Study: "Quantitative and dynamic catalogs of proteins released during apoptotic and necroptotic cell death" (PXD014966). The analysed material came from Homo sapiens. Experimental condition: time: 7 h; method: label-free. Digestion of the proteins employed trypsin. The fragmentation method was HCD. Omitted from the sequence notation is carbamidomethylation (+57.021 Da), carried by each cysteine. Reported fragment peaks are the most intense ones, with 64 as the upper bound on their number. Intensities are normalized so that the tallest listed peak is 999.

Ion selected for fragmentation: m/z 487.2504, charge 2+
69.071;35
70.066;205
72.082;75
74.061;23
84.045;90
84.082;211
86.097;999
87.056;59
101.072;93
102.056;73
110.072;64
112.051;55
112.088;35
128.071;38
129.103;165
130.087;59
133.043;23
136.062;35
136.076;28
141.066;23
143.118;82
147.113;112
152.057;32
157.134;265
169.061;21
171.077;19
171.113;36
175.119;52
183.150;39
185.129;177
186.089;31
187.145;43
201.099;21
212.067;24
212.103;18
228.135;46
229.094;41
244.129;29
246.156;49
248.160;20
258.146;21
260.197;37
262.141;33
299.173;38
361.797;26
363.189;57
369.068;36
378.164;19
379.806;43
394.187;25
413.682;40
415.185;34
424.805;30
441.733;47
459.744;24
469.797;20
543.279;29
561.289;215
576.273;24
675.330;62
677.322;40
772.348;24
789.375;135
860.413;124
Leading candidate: IANNPTTDK, 99%
Elemental formula: C40H68N12O16
Monoisotopic mass: 972.4876 Da
Matched intensity: 67%
Cleavages seen: 7 of 8
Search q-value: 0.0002
Order not fixed by the main ion series: P5-T6
Fragment assignments: P immonium (70.066), T immonium (74.061), K-NH3 immonium (84.082), L/I immonium (86.097), N immonium (87.056), y1-H2O+ (129.103), y1-NH3+ (130.087), y1+ (147.113), a2+ (157.134), b2+ (185.129), internal-AN (186.089), internal-NN-CO (201.099), internal-NP (212.103), internal-NN (229.094), y2-H2O+ (244.129), y2+ (262.141), b3+ (299.173), y3+ (363.189), internal-PTTD (415.185), y5-H2O+ (543.279), y5+ (561.289), y6+ (675.330), y7-NH3+ (772.348), y7+ (789.375), y8+ (860.413)